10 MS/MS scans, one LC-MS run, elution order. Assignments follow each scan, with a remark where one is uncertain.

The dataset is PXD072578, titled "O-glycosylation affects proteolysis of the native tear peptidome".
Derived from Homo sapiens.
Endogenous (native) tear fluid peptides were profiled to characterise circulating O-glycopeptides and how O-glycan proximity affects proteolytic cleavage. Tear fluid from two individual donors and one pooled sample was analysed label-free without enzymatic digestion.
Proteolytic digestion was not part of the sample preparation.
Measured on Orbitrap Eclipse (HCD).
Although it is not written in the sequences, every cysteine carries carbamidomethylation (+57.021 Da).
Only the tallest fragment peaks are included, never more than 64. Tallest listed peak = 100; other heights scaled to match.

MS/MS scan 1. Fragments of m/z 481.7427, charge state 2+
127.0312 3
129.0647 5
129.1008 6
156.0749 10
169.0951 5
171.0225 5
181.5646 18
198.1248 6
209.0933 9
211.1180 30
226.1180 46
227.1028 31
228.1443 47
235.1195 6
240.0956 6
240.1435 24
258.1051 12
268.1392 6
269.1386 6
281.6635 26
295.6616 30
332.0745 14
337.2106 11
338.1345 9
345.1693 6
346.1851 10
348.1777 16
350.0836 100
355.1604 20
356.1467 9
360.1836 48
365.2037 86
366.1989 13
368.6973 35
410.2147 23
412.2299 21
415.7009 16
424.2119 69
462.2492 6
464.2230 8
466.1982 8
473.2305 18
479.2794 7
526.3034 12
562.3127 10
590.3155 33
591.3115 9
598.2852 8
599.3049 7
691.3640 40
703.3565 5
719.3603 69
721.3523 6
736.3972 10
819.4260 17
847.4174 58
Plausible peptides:
1) ARHPQEQP: 90%
Intensity explained: 60% | Protein's organism: Homo sapiens | Measured neutral mass: 961.471 Da | Order not shown by the fragments: A1-R2, P4-Q5
What each peak is:
  598.2852 y5
  228.1443 b2
  365.2037 b3
  590.3155 b5
  295.6616 b5(2+)
  719.3603 b6
  360.1836 b6(2+)
  847.4174 b7
  424.2119 b7(2+)
  226.1180 y2-H2O
  227.1028 y2-NH3
  355.1604 y3-H2O
  356.1467 y3-NH3
  211.1180 b2-NH3
  348.1777 b3-NH3
  415.7009 b7-NH3(2+)
  337.2106 a3
  691.3640 a6
  819.4260 a7
  473.2305 precursor-NH3(2+)
  235.1195 internal HP

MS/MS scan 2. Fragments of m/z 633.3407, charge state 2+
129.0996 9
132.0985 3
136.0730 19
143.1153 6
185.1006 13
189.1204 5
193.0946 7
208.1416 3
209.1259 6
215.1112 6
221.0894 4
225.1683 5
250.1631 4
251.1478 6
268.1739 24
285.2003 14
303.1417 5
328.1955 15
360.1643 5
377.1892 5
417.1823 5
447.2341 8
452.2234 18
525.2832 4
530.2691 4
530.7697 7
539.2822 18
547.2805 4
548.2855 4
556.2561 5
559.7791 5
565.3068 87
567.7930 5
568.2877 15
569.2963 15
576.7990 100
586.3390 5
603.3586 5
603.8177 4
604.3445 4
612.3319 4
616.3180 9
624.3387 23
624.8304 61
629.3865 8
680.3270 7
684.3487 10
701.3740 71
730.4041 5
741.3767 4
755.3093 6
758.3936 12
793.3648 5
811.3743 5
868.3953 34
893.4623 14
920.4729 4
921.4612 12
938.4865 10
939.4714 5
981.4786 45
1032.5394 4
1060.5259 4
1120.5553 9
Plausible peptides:
1) KRLGMDGYRGI: 99%
Intensity explained: 66% | Protein's organism: Homo sapiens | Measured neutral mass: 1264.667 Da | Order not shown by the fragments: none
What each peak is:
  189.1204 y2
  565.3068 y5
  680.3270 y6
  811.3743 y7
  868.3953 y8
  981.4786 y9
  569.2963 y10(2+)
  285.2003 b2
  701.3740 b6
  758.3936 b7
  921.4612 b8
  539.2822 b9(2+)
  567.7930 b10(2+)
  328.1955 y3-NH3
  548.2855 y5-NH3
  793.3648 y7-H2O
  1120.5553 y10-NH3
  268.1739 b2-NH3
  684.3487 b6-NH3
  452.2234 b8-H2O(2+)
  1060.5259 b9-NH3
  530.7697 b9-NH3(2+)
  730.4041 a7
  893.4623 a8
  624.3387 precursor-H2O(2+)
  624.8304 precursor-NH3(2+)
  193.0946 internal GY-CO
  221.0894 internal GY
  377.1892 internal GYR
  136.0730 imm. Y

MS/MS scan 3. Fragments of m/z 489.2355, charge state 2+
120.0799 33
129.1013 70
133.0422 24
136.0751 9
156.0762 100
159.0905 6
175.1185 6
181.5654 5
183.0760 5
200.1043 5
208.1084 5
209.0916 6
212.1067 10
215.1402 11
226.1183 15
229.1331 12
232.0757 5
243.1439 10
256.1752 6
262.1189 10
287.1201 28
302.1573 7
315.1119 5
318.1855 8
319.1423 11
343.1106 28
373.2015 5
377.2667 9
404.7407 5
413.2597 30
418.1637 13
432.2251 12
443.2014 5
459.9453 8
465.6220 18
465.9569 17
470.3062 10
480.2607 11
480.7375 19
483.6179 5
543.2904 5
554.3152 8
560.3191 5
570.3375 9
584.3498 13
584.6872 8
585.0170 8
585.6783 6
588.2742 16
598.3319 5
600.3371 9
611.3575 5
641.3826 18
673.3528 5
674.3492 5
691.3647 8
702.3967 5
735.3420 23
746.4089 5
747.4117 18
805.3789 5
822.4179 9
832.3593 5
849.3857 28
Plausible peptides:
1) KNFGLMMH: 98%
Intensity explained: 44% | Protein's organism: Homo sapiens | Measured neutral mass: 976.456 Da | Order not shown by the fragments: G4-L5
What each peak is:
  156.0762 y1
  287.1201 y2
  418.1637 y3
  588.2742 y5
  735.3420 y6
  849.3857 y7
  243.1439 b2
  560.3191 b5
  691.3647 b6
  822.4179 b7
  832.3593 y7-NH3
  226.1183 b2-NH3
  543.2904 b5-NH3
  673.3528 b6-H2O
  674.3492 b6-NH3
  805.3789 b7-NH3
  480.7375 precursor-NH3(2+)
  302.1573 internal GLM
  318.1855 internal FGL
  319.1423 internal NFG
  432.2251 internal NFGL
  120.0799 imm. F

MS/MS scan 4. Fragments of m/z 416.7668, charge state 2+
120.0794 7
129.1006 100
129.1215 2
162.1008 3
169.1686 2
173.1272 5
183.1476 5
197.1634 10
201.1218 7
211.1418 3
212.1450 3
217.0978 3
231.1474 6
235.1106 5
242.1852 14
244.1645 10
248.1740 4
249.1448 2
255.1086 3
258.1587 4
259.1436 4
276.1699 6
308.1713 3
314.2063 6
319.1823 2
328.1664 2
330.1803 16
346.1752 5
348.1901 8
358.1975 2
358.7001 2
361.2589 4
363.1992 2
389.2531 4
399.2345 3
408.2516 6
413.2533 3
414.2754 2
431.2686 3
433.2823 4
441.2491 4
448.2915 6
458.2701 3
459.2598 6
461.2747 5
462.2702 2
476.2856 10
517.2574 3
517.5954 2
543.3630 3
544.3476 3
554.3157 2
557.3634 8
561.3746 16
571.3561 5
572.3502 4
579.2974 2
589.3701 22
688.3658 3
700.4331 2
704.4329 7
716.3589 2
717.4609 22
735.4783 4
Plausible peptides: none found
Measured neutral mass: 831.519 Da

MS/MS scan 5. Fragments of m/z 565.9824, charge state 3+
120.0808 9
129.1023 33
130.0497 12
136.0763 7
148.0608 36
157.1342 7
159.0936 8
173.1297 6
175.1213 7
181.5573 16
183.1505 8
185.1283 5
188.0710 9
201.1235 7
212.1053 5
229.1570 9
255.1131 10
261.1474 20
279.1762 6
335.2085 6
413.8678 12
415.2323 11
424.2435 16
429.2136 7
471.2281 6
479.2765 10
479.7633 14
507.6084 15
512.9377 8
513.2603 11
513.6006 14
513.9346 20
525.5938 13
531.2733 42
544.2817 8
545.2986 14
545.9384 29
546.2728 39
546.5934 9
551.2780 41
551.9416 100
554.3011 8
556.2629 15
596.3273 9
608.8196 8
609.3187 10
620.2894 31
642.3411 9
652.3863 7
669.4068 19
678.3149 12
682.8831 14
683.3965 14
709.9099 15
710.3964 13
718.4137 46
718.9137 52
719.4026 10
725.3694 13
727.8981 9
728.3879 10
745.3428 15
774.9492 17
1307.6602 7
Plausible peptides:
1) KLVGRDPKNNLEALE: 90%
Intensity explained: 23% | Protein's organism: Homo sapiens | Measured neutral mass: 1694.925 Da | Order not shown by the fragments: K1-L2, V3-D6, P7-E12
What each peak is:
  148.0608 y1
  261.1474 y2
  727.8981 y13(2+)
  669.4068 b6
  335.2085 b6(2+)
  682.8831 b12(2+)
  718.4137 b13(2+)
  774.9492 b14(2+)
  130.0497 y1-H2O
  652.3863 b6-NH3
  718.9137 b13(2+)+i

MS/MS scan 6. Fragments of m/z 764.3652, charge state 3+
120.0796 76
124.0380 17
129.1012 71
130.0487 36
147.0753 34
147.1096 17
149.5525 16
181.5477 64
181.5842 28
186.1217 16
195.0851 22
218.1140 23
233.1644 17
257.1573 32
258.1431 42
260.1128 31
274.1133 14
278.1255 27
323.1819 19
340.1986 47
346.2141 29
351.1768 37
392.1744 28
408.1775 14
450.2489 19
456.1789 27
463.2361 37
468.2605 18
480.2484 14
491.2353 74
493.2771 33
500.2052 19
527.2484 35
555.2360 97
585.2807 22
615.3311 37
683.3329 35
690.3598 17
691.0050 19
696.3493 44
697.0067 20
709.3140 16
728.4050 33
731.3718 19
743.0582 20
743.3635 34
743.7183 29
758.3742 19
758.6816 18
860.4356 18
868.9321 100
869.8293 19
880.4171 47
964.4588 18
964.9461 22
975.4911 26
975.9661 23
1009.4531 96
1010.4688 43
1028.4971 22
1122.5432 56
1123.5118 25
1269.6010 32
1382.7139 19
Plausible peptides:
1) GM(ox)HGGVPGGKQFIENGSEFAQK: 90%
Intensity explained: 51% | Protein's organism: Homo sapiens | Measured neutral mass: 2290.074 Da | Order not shown by the fragments: G1-M2, G4-V6, P7-G8, G9-Q11, N15-E18, A20-K22
What each peak is:
  346.2141 y3
  493.2771 y4
  880.4171 y8
  1009.4531 y9
  1122.5432 y10
  1269.6010 y11
  868.9321 y16(2+)
  975.4911 y19(2+)
  696.3493 y20(3+)
  555.2360 b6
  278.1255 b6(2+)
  709.3140 b8
  585.2807 b12(2+)
  129.1012 y1-H2O
  258.1431 y2-NH3
  860.4356 y16-NH3(2+)
  491.2353 b6-CH4SO
  964.9461 b19-NH3(2+)
  758.3742 precursor-H2O(3+)
  758.6816 precursor-NH3(3+)
  340.1986 internal PGGK
  351.1768 internal HGGV
  468.2605 internal PGGKQ
  120.0796 imm. F

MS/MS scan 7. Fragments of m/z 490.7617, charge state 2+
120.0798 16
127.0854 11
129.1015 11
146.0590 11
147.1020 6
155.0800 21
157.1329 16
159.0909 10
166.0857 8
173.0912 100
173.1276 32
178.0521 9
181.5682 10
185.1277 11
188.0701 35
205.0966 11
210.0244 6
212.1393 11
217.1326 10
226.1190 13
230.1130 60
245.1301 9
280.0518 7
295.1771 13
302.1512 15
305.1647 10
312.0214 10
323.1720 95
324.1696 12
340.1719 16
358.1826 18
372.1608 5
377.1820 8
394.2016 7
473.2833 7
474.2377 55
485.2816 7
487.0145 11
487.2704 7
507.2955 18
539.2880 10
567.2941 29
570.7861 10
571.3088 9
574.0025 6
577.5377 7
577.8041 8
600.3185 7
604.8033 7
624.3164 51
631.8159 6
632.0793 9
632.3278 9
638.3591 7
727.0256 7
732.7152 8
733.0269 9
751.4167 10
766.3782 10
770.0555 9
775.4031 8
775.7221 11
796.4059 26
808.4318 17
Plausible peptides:
1) LAPPQPFGPG: 95%
Intensity explained: 53% | Protein's organism: Homo sapiens | Measured neutral mass: 979.509 Da | Order not shown by the fragments: L1-A2, P3-Q5, P9-G10
What each peak is:
  173.0912 y2
  230.1130 y3
  377.1820 y4
  474.2377 y5
  796.4059 y8
  185.1277 b2
  507.2955 b5
  751.4167 b7
  808.4318 b8
  155.0800 y2-H2O
  157.1329 a2
  302.1512 internal PFG
  323.1720 internal PPQ
  567.2941 internal PPQPF
  624.3164 internal PPQPFG
  120.0798 imm. F

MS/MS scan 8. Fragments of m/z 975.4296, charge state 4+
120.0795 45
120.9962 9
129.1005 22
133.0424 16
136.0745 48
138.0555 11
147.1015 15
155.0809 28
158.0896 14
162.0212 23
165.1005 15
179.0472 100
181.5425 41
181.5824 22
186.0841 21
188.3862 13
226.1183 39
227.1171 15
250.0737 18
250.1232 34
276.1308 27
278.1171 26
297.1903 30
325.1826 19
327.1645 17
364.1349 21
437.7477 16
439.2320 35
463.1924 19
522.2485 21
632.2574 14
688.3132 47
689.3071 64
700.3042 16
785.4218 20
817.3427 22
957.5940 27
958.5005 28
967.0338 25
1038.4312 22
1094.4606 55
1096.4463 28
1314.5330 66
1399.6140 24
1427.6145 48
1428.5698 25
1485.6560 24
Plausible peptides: no reliable match
Measured neutral mass: 3897.689 Da

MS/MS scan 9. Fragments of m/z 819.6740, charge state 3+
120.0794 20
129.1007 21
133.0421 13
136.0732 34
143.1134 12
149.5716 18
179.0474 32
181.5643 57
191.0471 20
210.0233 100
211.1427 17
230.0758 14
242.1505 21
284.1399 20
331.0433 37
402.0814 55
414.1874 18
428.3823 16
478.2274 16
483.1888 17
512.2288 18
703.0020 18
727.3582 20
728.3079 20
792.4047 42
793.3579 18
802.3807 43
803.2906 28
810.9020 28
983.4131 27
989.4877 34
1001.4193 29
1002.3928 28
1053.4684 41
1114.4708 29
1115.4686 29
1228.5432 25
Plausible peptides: not identified
Measured neutral mass: 2456.000 Da

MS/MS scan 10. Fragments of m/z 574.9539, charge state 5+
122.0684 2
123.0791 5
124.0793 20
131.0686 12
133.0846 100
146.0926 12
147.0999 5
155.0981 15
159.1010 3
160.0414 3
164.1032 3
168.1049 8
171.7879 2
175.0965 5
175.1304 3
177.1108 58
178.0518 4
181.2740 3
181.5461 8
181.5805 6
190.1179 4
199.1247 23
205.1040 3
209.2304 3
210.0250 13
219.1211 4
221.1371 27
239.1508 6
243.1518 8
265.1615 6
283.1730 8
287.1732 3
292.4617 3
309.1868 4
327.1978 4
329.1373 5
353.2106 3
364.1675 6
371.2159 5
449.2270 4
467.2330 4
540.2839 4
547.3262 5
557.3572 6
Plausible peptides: unassigned
Measured neutral mass: 2869.733 Da